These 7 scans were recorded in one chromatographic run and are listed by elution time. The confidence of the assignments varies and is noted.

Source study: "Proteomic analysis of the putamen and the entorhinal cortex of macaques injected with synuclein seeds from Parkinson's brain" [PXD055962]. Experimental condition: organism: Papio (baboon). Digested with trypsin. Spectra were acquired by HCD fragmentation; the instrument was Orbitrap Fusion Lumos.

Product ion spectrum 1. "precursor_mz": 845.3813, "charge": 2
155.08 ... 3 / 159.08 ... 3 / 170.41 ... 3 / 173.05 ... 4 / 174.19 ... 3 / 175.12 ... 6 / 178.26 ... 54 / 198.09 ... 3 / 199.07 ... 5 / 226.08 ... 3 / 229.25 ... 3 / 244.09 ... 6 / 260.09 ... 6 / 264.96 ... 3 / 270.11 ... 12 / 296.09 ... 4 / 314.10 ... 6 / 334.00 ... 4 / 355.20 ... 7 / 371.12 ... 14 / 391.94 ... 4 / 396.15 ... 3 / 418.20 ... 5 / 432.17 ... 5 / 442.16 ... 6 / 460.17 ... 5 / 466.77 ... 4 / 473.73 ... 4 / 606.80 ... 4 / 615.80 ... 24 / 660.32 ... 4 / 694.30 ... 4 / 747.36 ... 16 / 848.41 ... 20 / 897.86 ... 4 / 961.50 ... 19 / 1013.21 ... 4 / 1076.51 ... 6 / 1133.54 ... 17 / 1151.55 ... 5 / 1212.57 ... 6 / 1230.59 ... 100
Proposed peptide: ESDGAPGDLTSLENER (99%)
Bonds covered: 9 of 15 | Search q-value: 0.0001 | Residues the ladder does not order: E1-A5, L12-E13, N14-E15
Explained peaks:
155.08 ... 3 "internal PG" / 159.08 ... 3 "?" / 170.41 ... 3 "?" / 173.05 ... 4 "internal DG" / 174.19 ... 3 "?" / 175.12 ... 6 "y1" / 178.26 ... 54 "?" / 198.09 ... 3 "?" / 199.07 ... 5 "b2-H2O" / 226.08 ... 3 "internal EN-H2O" / 229.25 ... 3 "?" / 244.09 ... 6 "internal EN" / 260.09 ... 6 "internal SDG" / 264.96 ... 3 "?" / 270.11 ... 12 "internal PGD" / 296.09 ... 4 "?" / 314.10 ... 6 "b3-H2O" / 334.00 ... 4 "?" / 355.20 ... 7 "?" / 371.12 ... 14 "b4-H2O" / 391.94 ... 4 "?" / 396.15 ... 3 "?" / 418.20 ... 5 "y3" / 432.17 ... 5 "a5" / 442.16 ... 6 "b5-H2O" / 460.17 ... 5 "b5" / 466.77 ... 4 "?" / 473.73 ... 4 "?" / 606.80 ... 4 "y11-H2O(2+)" / 615.80 ... 24 "y11(2+)" / 660.32 ... 4 "y5" / 694.30 ... 4 "?" / 747.36 ... 16 "y6" / 848.41 ... 20 "y7" / 897.86 ... 4 "?" / 961.50 ... 19 "y8" / 1013.21 ... 4 "?" / 1076.51 ... 6 "y9" / 1133.54 ... 17 "y10" / 1151.55 ... 5 "?" / 1212.57 ... 6 "y11-H2O" / 1230.59 ... 100 "y11"

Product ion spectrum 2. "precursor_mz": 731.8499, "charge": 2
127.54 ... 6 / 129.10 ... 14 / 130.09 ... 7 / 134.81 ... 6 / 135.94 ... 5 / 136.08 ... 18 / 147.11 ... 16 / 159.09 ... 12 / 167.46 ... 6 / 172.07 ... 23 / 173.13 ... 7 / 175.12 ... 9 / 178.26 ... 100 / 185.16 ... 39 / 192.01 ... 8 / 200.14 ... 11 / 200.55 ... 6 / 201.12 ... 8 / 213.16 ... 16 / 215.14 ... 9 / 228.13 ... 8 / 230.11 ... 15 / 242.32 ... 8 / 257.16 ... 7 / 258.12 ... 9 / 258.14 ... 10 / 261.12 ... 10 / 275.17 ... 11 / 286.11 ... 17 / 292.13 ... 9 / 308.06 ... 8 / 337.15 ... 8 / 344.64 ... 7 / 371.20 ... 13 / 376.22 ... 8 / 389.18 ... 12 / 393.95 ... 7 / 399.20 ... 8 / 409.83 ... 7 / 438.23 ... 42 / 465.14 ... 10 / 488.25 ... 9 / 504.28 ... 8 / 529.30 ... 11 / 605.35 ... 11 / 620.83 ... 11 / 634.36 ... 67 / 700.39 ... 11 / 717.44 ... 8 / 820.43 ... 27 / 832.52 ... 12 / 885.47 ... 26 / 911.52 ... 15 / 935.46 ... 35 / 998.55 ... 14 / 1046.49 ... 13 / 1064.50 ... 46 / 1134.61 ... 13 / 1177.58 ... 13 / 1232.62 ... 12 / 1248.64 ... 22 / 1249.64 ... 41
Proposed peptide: GNNLEDWPVYQK (99%)
Bonds covered: 9 of 11 | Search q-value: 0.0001 | Residues the ladder does not order: G1-N2, P8-V9
Explained peaks:
127.54 ... 6 "?" / 129.10 ... 14 "y1-H2O" / 130.09 ... 7 "y1-NH3" / 134.81 ... 6 "?" / 135.94 ... 5 "?" / 136.08 ... 18 "Y immonium" / 147.11 ... 16 "y1" / 159.09 ... 12 "W immonium" / 167.46 ... 6 "?" / 172.07 ... 23 "b2" / 173.13 ... 7 "?" / 175.12 ... 9 "?" / 178.26 ... 100 "?" / 185.16 ... 39 "?" / 192.01 ... 8 "?" / 200.14 ... 11 "?" / 200.55 ... 6 "?" / 201.12 ... 8 "?" / 213.16 ... 16 "?" / 215.14 ... 9 "?" / 228.13 ... 8 "?" / 230.11 ... 15 "?" / 242.32 ... 8 "?" / 257.16 ... 7 "y2-H2O" / 258.12 ... 9 "a3" / 258.14 ... 10 "y2-NH3" / 261.12 ... 10 "?" / 275.17 ... 11 "y2" / 286.11 ... 17 "b3" / 292.13 ... 9 "?" / 308.06 ... 8 "?" / 337.15 ... 8 "?" / 344.64 ... 7 "?" / 371.20 ... 13 "a4" / 376.22 ... 8 "?" / 389.18 ... 12 "?" / 393.95 ... 7 "?" / 399.20 ... 8 "b4" / 409.83 ... 7 "?" / 438.23 ... 42 "y3" / 465.14 ... 10 "?" / 488.25 ... 9 "internal PVYQ" / 504.28 ... 8 "?" / 529.30 ... 11 "?" / 605.35 ... 11 "?" / 620.83 ... 11 "?" / 634.36 ... 67 "y5" / 700.39 ... 11 "?" / 717.44 ... 8 "?" / 820.43 ... 27 "y6" / 832.52 ... 12 "?" / 885.47 ... 26 "?" / 911.52 ... 15 "?" / 935.46 ... 35 "y7" / 998.55 ... 14 "?" / 1046.49 ... 13 "y8-H2O" / 1064.50 ... 46 "y8" / 1134.61 ... 13 "?" / 1177.58 ... 13 "y9" / 1232.62 ... 12 "?" / 1248.64 ... 22 "?" / 1249.64 ... 41 "?"

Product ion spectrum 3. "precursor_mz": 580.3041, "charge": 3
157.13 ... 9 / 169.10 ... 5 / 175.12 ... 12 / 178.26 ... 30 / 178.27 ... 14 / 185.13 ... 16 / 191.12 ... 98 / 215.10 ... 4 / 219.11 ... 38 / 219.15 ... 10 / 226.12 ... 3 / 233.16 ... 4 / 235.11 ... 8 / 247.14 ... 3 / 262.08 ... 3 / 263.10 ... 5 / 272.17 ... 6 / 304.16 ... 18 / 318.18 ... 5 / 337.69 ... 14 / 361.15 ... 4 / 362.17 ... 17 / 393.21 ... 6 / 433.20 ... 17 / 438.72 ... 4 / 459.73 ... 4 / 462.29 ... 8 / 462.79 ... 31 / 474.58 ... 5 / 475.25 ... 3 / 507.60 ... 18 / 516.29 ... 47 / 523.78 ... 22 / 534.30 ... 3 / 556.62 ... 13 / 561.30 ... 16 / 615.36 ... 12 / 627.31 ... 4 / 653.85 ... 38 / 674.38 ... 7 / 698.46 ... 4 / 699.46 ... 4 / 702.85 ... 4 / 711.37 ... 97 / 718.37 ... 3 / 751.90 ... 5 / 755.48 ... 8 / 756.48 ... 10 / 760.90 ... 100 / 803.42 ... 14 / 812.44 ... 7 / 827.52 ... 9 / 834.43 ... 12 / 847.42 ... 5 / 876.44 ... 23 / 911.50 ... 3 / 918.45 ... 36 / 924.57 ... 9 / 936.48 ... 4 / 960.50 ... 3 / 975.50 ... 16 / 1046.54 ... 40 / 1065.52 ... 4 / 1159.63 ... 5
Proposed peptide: AFVDFLKDEIKEER (99%)
Bonds covered: 13 of 13 | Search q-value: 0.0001 | Residues the ladder does not order: none
Explained peaks:
157.13 ... 9 "?" / 169.10 ... 5 "?" / 175.12 ... 12 "y1" / 178.26 ... 30 "?" / 178.27 ... 14 "?" / 185.13 ... 16 "?" / 191.12 ... 98 "a2" / 215.10 ... 4 "internal VD" / 219.11 ... 38 "b2" / 219.15 ... 10 "internal FV-CO" / 226.12 ... 3 "?" / 233.16 ... 4 "?" / 235.11 ... 8 "internal DF-CO" / 247.14 ... 3 "internal FV" / 262.08 ... 3 "?" / 263.10 ... 5 "internal DF" / 272.17 ... 6 "?" / 304.16 ... 18 "y2" / 318.18 ... 5 "b3" / 337.69 ... 14 "y5(2+)" / 361.15 ... 4 "?" / 362.17 ... 17 "internal FVD" / 393.21 ... 6 "y6-H2O(2+)" / 433.20 ... 17 "b4" / 438.72 ... 4 "?" / 459.73 ... 4 "y7(2+)" / 462.29 ... 8 "?" / 462.79 ... 31 "?" / 474.58 ... 5 "y11(3+)" / 475.25 ... 3 "?" / 507.60 ... 18 "y12(3+)" / 516.29 ... 47 "?" / 523.78 ... 22 "y8(2+)" / 534.30 ... 3 "?" / 556.62 ... 13 "y13(3+)" / 561.30 ... 16 "y4" / 615.36 ... 12 "?" / 627.31 ... 4 "?" / 653.85 ... 38 "b11(2+)" / 674.38 ... 7 "y5" / 698.46 ... 4 "?" / 699.46 ... 4 "?" / 702.85 ... 4 "y11-NH3(2+)" / 711.37 ... 97 "y11(2+)" / 718.37 ... 3 "b12(2+)" / 751.90 ... 5 "y12-H2O(2+)" / 755.48 ... 8 "?" / 756.48 ... 10 "?" / 760.90 ... 100 "y12(2+)" / 803.42 ... 14 "y6" / 812.44 ... 7 "?" / 827.52 ... 9 "?" / 834.43 ... 12 "y13(2+)" / 847.42 ... 5 "?" / 876.44 ... 23 "?" / 911.50 ... 3 "?" / 918.45 ... 36 "y7" / 924.57 ... 9 "?" / 936.48 ... 4 "b8" / 960.50 ... 3 "?" / 975.50 ... 16 "?" / 1046.54 ... 40 "y8" / 1065.52 ... 4 "b9" / 1159.63 ... 5 "y9"

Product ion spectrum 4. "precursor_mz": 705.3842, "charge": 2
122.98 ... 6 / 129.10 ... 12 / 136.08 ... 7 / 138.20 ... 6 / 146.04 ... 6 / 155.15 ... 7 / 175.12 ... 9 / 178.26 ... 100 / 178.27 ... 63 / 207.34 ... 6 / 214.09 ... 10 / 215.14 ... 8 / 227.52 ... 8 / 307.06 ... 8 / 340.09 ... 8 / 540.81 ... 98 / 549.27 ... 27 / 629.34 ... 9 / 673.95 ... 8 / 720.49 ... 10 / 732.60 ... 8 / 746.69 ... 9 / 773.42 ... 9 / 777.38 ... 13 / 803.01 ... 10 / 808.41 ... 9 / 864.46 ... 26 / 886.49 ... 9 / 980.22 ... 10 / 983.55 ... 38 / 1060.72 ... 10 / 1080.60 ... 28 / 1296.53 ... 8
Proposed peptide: ELSPPLEQLIDR (90%)
Bonds covered: 5 of 11 | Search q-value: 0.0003 | Residues the ladder does not order: E1-S3, E7-D11
Explained peaks:
122.98 ... 6 "?" / 129.10 ... 12 "?" / 136.08 ... 7 "?" / 138.20 ... 6 "?" / 146.04 ... 6 "?" / 155.15 ... 7 "?" / 175.12 ... 9 "y1" / 178.26 ... 100 "?" / 178.27 ... 63 "?" / 207.34 ... 6 "?" / 214.09 ... 10 "?" / 215.14 ... 8 "a2" / 227.52 ... 8 "?" / 307.06 ... 8 "?" / 340.09 ... 8 "?" / 540.81 ... 98 "y9(2+)" / 549.27 ... 27 "?" / 629.34 ... 9 "?" / 673.95 ... 8 "?" / 720.49 ... 10 "?" / 732.60 ... 8 "?" / 746.69 ... 9 "?" / 773.42 ... 9 "y6" / 777.38 ... 13 "?" / 803.01 ... 10 "?" / 808.41 ... 9 "?" / 864.46 ... 26 "?" / 886.49 ... 9 "y7" / 980.22 ... 10 "?" / 983.55 ... 38 "y8" / 1060.72 ... 10 "?" / 1080.60 ... 28 "y9" / 1296.53 ... 8 "?"

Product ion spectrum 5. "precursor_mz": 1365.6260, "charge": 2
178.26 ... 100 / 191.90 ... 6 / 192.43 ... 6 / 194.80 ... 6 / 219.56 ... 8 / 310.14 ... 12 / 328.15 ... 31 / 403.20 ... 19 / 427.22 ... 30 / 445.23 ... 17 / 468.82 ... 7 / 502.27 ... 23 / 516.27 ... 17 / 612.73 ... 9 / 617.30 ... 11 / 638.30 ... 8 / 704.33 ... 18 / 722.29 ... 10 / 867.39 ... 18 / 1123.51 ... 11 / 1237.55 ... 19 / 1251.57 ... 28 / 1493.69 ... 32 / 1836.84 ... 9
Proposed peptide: (ac)-TTTVATDYDNIEIQQQYSDVNNR (90%)
Bonds covered: 10 of 22 | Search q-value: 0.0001 | Residues the ladder does not order: T1-V4, T6-I11, E12-I13, N21-R23
Explained peaks:
178.26 ... 100 "?" / 191.90 ... 6 "?" / 192.43 ... 6 "?" / 194.80 ... 6 "?" / 219.56 ... 8 "?" / 310.14 ... 12 "?" / 328.15 ... 31 "b3-H2O" / 403.20 ... 19 "y3" / 427.22 ... 30 "b4-H2O" / 445.23 ... 17 "b4" / 468.82 ... 7 "?" / 502.27 ... 23 "y4" / 516.27 ... 17 "b5" / 612.73 ... 9 "?" / 617.30 ... 11 "y5" / 638.30 ... 8 "?" / 704.33 ... 18 "y6" / 722.29 ... 10 "?" / 867.39 ... 18 "y7" / 1123.51 ... 11 "y9" / 1237.55 ... 19 "b11" / 1251.57 ... 28 "y10" / 1493.69 ... 32 "y12" / 1836.84 ... 9 "?"

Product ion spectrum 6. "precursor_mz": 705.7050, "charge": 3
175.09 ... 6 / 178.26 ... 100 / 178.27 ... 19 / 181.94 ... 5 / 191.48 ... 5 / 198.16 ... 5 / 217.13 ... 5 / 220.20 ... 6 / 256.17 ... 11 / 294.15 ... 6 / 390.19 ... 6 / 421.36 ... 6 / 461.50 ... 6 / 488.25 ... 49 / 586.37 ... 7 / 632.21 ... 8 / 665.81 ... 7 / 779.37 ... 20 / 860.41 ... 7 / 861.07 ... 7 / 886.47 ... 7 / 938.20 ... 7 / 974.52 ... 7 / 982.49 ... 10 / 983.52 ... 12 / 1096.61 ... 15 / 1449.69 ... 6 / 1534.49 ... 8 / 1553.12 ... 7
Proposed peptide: AAIFPGDTILETGEVIPPM(ox)K (60%)
Explained peaks:
175.09 ... 6 "?" / 178.26 ... 100 "?" / 178.27 ... 19 "?" / 181.94 ... 5 "?" / 191.48 ... 5 "?" / 198.16 ... 5 "?" / 217.13 ... 5 "?" / 220.20 ... 6 "?" / 256.17 ... 11 "b3" / 294.15 ... 6 "y2" / 390.19 ... 6 "?" / 421.36 ... 6 "?" / 461.50 ... 6 "?" / 488.25 ... 49 "y4" / 586.37 ... 7 "?" / 632.21 ... 8 "?" / 665.81 ... 7 "?" / 779.37 ... 20 "?" / 860.41 ... 7 "?" / 861.07 ... 7 "?" / 886.47 ... 7 "b9" / 938.20 ... 7 "?" / 974.52 ... 7 "?" / 982.49 ... 10 "?" / 983.52 ... 12 "?" / 1096.61 ... 15 "?" / 1449.69 ... 6 "?" / 1534.49 ... 8 "?" / 1553.12 ... 7 "?"

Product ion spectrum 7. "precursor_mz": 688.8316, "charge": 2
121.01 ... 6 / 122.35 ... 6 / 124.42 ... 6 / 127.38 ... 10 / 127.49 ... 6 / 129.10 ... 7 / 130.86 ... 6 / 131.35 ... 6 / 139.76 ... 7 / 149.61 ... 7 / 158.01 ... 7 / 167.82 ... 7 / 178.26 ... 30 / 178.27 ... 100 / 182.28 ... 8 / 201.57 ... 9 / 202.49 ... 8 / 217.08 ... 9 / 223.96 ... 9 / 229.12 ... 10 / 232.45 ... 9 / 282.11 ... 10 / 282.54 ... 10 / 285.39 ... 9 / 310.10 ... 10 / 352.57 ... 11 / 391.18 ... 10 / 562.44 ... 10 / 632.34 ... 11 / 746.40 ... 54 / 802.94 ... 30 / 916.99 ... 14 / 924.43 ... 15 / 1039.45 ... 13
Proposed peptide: (pyro)-QLLDSEGFLEDK (90%)
Bonds covered: 3 of 11 | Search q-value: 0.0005 | Residues the ladder does not order: Q1-L3, S5-L9, E10-K12
Explained peaks:
121.01 ... 6 "?" / 122.35 ... 6 "?" / 124.42 ... 6 "?" / 127.38 ... 10 "?" / 127.49 ... 6 "?" / 129.10 ... 7 "y1-H2O" / 130.86 ... 6 "?" / 131.35 ... 6 "?" / 139.76 ... 7 "?" / 149.61 ... 7 "?" / 158.01 ... 7 "?" / 167.82 ... 7 "?" / 178.26 ... 30 "?" / 178.27 ... 100 "?" / 182.28 ... 8 "?" / 201.57 ... 9 "?" / 202.49 ... 8 "?" / 217.08 ... 9 "?" / 223.96 ... 9 "?" / 229.12 ... 10 "?" / 232.45 ... 9 "?" / 282.11 ... 10 "?" / 282.54 ... 10 "?" / 285.39 ... 9 "?" / 310.10 ... 10 "?" / 352.57 ... 11 "?" / 391.18 ... 10 "y3" / 562.44 ... 10 "?" / 632.34 ... 11 "?" / 746.40 ... 54 "?" / 802.94 ... 30 "?" / 916.99 ... 14 "?" / 924.43 ... 15 "y8" / 1039.45 ... 13 "y9"